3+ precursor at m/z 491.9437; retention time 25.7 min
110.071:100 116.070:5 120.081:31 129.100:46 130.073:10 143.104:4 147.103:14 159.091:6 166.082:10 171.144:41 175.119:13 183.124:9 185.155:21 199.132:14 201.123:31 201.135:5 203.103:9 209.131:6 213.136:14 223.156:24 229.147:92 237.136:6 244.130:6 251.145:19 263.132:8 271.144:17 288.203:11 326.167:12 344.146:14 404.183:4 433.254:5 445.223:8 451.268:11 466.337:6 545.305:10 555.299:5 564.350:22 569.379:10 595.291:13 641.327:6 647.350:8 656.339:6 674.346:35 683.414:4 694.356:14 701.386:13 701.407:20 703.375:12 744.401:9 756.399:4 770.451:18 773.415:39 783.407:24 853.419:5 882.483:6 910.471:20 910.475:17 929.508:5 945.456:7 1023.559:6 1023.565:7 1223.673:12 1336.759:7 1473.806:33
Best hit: HISILHVEQEIR
P(correct): 0.50
Runners-up: HISILHVEQELR, probability 0.50
I/L variants: identical fragment masses.
Ion assignments for the leading candidate:
H immonium 110.071
y6 773.415
y5 674.346
a2 223.156
b5 564.350
b6 701.407
y7 910.475
y1 175.119
y10 1223.673
b4 451.268
y2 288.203
y4 545.305
y11 1336.759
y5-H2O 656.339
y8 1023.559
b4-H2O 433.254

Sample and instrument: Digestion protease: trypsin.